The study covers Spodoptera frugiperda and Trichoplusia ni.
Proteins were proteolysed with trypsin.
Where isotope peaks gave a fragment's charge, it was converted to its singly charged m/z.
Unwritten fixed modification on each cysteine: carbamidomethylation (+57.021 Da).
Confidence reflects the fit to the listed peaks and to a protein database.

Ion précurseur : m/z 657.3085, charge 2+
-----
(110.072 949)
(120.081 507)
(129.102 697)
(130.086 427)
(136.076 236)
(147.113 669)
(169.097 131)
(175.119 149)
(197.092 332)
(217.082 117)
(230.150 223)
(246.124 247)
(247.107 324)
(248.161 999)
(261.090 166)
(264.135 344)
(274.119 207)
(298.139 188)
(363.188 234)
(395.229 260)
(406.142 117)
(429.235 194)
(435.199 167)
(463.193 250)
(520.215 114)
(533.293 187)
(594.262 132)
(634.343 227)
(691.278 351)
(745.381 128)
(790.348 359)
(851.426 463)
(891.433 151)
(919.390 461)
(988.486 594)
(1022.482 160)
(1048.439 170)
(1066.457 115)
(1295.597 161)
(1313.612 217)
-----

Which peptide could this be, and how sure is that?
QYMEQTGIDTK
Match confidence: 0.99
Also possible: none in contention

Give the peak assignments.
y2 (248.16) | y1-H2O (129.10) | y1 (147.11) | y1-NH3 (130.09) | a2 (264.14) | imm Y (136.08) | y3 (363.19) | y6 (634.34) | y2-H2O (230.15) | precursor (1313.61) | b2-H2O (274.12) | y5 (533.29) | b9-H2O (1048.44) | y9 (1022.48) | b3-NH3 (406.14) | b9 (1066.46)